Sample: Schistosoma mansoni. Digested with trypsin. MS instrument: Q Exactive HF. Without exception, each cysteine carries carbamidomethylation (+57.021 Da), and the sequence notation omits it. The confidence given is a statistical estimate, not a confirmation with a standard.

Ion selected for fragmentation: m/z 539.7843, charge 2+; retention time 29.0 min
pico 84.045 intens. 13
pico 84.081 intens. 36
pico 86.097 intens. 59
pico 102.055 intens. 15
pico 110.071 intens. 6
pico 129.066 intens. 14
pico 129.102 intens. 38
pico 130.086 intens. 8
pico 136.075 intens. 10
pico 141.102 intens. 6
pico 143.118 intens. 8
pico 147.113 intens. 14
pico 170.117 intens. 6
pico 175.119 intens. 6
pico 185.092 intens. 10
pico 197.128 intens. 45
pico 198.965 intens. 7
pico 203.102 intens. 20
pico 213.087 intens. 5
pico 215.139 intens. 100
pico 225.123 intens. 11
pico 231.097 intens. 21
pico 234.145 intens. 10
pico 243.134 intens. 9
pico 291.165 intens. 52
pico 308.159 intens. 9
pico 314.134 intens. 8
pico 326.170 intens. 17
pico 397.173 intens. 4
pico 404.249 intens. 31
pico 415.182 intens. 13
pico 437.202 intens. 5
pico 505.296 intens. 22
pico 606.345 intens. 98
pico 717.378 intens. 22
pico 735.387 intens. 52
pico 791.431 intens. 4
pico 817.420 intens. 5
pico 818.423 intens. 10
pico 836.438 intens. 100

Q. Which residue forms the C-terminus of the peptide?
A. Lysine (K)

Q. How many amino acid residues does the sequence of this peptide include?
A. 10 residues in total.

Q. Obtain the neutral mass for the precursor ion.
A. 1077.554 Da, the result of (m/z minus 1.00728) times 2.

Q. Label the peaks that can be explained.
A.
147.113: y1 +K
234.145: y2 +S
291.165: y3 +G
404.249: y4 +I
505.296: y5 +T
606.345: y6 +T
735.387: y7 +E
836.438: y8 +T
243.134: b2 +EI
129.102: y1-H2O
130.086: y1-NH3
717.378: y7-H2O
818.423: y8-H2O
225.123: b2-H2O
326.170: b3-H2O
102.055: a1
215.139: a2
185.092: internal TT-H2O
203.102: internal TT
213.087: internal TE-H2O
231.097: internal TE
84.045: E-H2O immonium
84.081: K-NH3 immonium
86.097: L/I immonium

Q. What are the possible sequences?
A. EITETTIGSK (very high)